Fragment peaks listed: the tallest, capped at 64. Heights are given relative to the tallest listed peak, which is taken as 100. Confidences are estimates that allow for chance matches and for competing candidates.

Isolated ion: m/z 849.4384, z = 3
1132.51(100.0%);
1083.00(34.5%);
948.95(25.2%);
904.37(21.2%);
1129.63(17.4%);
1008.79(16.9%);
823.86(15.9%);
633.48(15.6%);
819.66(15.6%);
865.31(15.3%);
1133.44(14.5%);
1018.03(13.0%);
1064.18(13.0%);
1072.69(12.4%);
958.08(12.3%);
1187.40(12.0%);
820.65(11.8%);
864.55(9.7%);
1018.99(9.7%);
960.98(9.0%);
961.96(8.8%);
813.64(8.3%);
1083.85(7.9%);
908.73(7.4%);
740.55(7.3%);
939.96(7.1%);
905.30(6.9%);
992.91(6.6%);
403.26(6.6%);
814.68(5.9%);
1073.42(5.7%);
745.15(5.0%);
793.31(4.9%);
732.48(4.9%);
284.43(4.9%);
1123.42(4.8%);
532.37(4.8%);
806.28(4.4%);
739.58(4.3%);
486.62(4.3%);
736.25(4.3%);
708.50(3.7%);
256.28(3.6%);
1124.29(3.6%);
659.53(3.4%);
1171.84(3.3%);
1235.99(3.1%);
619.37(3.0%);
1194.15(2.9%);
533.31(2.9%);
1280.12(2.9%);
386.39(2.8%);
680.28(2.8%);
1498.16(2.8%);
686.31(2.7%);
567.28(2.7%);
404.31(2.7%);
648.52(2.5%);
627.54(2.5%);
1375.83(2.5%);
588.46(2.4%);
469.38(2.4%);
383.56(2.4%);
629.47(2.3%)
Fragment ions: y3 (403.26), y4 (532.37), y5 (633.48), y6 (732.48), y7 (819.66), y10 (1132.51), y12 (1375.83), y13^2 (745.15), b5 (588.46), b6 (659.53), b11 (1171.84), b16^2 (864.55), b18-18^2 (948.95), y10 M+1 (1133.44)
Call: [Acetyl]-FLTALAQDGVINEEALSVTELDR
How sure: 85%
Lower-ranked matches: none in contention
Modified residues: acetylation on the N-terminus
Molecular formula: C111H180N28O40
Monoisotopic mass: 2545.2912 Da
Precursor error: +0.9 ppm
From protein: Programmed cell death 6-interacting protein (PDCD6IP, Q8WUM4)
Taxon: Homo sapiens
Stretches of unproven order: F1-L5, Q7-V10, N12-E13, E14-L16, L21-R23

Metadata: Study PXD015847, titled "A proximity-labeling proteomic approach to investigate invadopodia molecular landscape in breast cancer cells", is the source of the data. The sample was sourced from Homo sapiens. BioID proximity biotinylation was used to map the in-cell neighbours of the invadopodia protein Tks5 in MDA-MB-231 breast cancer cells seeded on gelatin. Biotinylated proteins captured from cells expressing full-length Tks5-BirA*, PX-domain-deleted Tks5-BirA* (short form, not localized to invadopodia) or BirA* alone were compared by label-free quantification, with biological duplicates each injected three times. Proteins were digested with trypsin. The data come from LTQ Orbitrap Velos. Fragment m/z values are accurate only to about 0.5.